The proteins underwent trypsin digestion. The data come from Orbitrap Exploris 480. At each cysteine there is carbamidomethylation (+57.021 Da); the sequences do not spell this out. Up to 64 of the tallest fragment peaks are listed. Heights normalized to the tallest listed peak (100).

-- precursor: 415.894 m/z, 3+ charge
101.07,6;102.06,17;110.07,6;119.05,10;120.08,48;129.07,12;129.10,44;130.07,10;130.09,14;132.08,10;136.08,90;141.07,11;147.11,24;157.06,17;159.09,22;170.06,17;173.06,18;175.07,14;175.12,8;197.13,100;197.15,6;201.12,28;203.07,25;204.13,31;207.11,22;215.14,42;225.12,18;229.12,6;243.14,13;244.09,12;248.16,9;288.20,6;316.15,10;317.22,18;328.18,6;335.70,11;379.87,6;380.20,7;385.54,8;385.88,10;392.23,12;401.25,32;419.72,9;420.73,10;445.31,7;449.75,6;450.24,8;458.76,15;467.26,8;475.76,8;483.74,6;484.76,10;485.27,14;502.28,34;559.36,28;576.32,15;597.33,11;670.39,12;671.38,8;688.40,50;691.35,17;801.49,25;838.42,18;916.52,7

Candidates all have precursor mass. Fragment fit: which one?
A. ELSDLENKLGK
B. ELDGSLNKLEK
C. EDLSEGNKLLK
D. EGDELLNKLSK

ELSDLENKLGK, choice A. Per candidate, the matched b and y ions number 12 for A, 3 for B, 3 for C and 1 for D.

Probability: 99%
Peaks accounted for:
y6: 688.40
y1-H2O: 129.10
a2: 215.14
y9(2+): 502.28
y7(2+): 401.25
y2: 204.13
y5: 559.36
y7: 801.49
y1: 147.11
b2-H2O: 225.12
y3: 317.22
a1: 102.06
y8(2+): 458.76
y1-NH3: 130.09
b2: 243.14
y6-H2O: 670.39
y6-H2O(2+): 335.70
internal-LSD: 316.15
y6-NH3: 671.38
y8: 916.52
y4: 445.31
y8-H2O(2+): 449.75